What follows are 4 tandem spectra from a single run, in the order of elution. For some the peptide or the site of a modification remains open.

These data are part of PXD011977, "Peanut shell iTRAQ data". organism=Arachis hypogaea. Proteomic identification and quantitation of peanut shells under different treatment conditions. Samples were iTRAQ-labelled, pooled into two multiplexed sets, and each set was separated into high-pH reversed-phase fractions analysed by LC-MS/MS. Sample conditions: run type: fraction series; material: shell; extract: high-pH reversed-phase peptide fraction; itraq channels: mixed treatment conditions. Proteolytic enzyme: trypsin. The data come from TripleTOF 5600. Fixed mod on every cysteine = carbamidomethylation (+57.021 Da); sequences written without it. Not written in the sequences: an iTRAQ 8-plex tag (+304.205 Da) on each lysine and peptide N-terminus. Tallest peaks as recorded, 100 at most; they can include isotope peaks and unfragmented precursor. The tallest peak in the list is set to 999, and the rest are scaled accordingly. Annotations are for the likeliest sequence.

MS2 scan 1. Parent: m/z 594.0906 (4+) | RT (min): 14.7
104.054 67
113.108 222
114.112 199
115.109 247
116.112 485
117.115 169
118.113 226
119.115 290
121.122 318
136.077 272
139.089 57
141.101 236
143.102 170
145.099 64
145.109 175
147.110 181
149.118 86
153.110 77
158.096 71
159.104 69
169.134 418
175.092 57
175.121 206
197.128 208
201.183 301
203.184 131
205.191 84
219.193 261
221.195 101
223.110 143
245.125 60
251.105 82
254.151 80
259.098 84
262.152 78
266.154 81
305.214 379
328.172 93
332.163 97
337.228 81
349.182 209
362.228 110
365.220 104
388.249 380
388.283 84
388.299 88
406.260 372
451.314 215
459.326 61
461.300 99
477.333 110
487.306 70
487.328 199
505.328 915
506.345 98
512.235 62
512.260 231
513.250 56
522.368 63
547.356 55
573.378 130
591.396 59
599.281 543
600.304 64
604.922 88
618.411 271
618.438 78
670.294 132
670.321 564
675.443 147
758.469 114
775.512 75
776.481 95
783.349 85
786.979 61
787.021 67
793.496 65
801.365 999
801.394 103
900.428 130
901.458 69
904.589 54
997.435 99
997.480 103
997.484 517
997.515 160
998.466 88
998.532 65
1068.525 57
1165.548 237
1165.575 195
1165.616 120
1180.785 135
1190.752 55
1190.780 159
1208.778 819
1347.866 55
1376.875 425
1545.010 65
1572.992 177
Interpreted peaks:
ion	m/z
y7	801.365
b2	505.328
b6	1208.778
y6	670.321
y5	599.281
tag reporter	116.112
b8	1376.875
internal PV-CO	169.134
intact tag	305.214
b1	406.260
tag reporter	121.122
tag reporter	119.115
imm. Y	136.077
b3	618.411
tag reporter	115.109
tag reporter	118.113
tag reporter	113.108
y3	349.182
internal PV	197.128
y1	175.121
b2-H2O	487.328
tag reporter	114.112
y11	1165.575
b10	1572.992
tag reporter	117.115
b6-H2O	1190.780
b4	675.443
internal SY-CO	223.110
a6	1180.785
y8	900.428
b5-H2O	758.469
a2	477.333
internal PAPV	365.220
y9	997.480
y3-NH3	332.163
b5	776.481
internal PVM	328.172
y7-H2O	783.349
internal SY	251.105
y2	262.152
y1-NH3	158.096
imm. M	104.054
a10	1545.010
y2-NH3	245.125
y10	1068.525
y3 2+	175.092
Best candidate: TVIGTKPAPVMASYSSR, confident, 99%

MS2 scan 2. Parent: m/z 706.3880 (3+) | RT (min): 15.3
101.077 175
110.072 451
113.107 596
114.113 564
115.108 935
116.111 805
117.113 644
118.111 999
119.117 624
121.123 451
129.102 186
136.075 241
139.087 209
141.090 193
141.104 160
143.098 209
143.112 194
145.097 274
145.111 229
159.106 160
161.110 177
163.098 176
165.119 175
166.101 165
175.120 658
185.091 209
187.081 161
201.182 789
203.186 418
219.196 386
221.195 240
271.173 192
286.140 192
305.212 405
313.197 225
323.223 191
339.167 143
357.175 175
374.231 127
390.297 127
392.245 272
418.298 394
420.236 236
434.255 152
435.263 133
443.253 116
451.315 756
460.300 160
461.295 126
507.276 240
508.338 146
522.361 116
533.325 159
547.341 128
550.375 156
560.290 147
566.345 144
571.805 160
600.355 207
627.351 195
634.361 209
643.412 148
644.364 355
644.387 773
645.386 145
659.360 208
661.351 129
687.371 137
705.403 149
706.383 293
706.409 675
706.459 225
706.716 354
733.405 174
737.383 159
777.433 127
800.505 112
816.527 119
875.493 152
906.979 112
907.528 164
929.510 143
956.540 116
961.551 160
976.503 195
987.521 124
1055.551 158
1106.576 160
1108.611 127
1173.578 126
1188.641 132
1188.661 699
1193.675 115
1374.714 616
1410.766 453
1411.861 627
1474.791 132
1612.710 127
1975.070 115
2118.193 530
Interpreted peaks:
ion	m/z
tag reporter	118.111
tag reporter	115.108
tag reporter	116.111
b7	1188.661
y1	175.120
tag reporter	117.113
tag reporter	119.117
b9	1374.714
tag reporter	113.107
tag reporter	114.113
intact tag	305.212
b1	418.298
y6	644.364
b8 2+	659.360
y6-NH3	627.351
internal EGV	286.140
y2-NH3	271.173
internal PSTA	357.175
b10 2+	737.383
y9	929.510
a1	390.297
y11	1173.578
b4	816.527
y4-NH3	443.253
b14-NH3 2+	906.979
Best candidate: IRLEQEDEGVPSTAIR, confident, 99%

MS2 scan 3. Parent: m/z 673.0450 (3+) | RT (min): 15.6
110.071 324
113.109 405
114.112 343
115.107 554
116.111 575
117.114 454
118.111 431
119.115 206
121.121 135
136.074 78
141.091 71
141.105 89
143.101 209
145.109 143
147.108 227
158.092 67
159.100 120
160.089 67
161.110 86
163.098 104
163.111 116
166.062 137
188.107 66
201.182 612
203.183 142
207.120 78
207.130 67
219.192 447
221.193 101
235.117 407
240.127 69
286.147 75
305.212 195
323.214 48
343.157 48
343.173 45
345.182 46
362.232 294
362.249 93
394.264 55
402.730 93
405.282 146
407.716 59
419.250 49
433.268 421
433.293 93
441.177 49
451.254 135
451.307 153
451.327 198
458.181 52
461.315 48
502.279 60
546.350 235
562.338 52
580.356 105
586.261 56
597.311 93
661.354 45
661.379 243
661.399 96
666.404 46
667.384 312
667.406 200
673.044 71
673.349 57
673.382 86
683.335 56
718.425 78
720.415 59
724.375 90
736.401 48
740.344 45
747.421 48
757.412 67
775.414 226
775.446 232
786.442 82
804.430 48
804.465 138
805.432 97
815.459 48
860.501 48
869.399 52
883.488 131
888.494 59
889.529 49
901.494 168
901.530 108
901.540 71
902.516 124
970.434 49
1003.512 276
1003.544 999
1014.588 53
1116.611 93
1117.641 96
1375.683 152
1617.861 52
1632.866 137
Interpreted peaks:
ion	m/z
b8	1003.544
tag reporter	116.111
tag reporter	115.107
tag reporter	117.114
tag reporter	118.111
b2	433.268
tag reporter	113.109
tag reporter	114.112
imm. H	110.071
y3	667.384
b1	362.232
b4	661.379
b3	546.350
b6	775.414
tag reporter	119.115
y1	451.327
intact tag	305.212
y5	901.494
a2	405.282
y4	804.465
y5 2+	451.254
tag reporter	121.121
y5-H2O	883.488
y2	580.356
b9	1116.611
y4 2+	402.730
p 3+ M+1	673.382
y4-H2O	786.442
p 3+	673.044
b6-H2O	757.412
b7	888.494
y6	1014.588
y2-H2O	562.338
internal LDGG	343.157
a6	747.421
y11 2+	736.401
Best candidate: GALDGGLDIPHSEK, confident, 99%

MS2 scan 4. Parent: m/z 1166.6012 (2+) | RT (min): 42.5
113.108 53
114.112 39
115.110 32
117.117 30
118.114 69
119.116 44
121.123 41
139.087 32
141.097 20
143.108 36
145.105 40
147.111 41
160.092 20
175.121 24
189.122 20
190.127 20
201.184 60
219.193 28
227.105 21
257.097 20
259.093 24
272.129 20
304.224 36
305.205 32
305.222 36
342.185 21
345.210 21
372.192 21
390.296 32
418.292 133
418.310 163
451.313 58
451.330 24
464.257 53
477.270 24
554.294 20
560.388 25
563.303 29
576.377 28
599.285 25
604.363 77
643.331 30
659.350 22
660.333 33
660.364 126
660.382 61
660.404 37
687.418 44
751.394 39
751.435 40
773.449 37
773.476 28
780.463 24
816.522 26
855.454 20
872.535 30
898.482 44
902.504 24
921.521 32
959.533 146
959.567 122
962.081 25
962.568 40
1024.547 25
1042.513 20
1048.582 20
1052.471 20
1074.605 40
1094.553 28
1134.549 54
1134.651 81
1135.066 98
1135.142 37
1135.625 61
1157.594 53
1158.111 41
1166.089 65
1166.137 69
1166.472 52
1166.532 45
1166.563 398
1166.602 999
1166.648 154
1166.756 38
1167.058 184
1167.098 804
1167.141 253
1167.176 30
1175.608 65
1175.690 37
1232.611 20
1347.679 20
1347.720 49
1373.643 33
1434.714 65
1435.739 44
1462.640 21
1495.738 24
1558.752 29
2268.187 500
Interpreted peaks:
ion	m/z
p 2+	1166.602
b1	418.292
y6	660.364
y9	959.567
tag reporter	118.114
y14	1434.714
y11	1175.608
tag reporter	113.108
p-H2O 2+	1157.594
tag reporter	119.116
b4	898.482
b3-CH4SO	687.418
tag reporter	114.112
y7	773.449
b9	1373.643
a1	390.296
tag reporter	115.110
b5-CH4SO	921.521
y8	872.535
y6-NH3	643.331
tag reporter	117.117
a2	576.377
y1	175.121
b11-CH4SO	1495.738
y13	1347.679
b6	1042.513
Best candidate: IWM[Oxidation]FSGDTDSVIPVTSTR, tentative, 50% or IWM[Oxidation]FSGDTDSVLPVTSTR, tentative, 50%